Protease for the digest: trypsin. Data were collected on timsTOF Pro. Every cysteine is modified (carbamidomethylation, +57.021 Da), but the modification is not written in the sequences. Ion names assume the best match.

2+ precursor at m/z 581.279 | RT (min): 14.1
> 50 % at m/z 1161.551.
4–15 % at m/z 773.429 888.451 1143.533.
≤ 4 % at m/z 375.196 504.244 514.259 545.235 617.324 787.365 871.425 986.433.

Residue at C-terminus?
It is arginine (R).

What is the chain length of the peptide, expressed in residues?
Peptide length = 10 residues.

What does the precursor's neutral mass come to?
Mass (neutral) 1160.543 Da, computed as (m/z − 1.00728) × 2.

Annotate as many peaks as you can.
y3 375.196 | y4 504.244 | b5 545.235 | y5 617.324 | y6 773.429 | b7 787.365 | y7-NH3 871.425 | y7 888.451 | prec 1161.551

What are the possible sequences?
ASDDRLEAER (99%)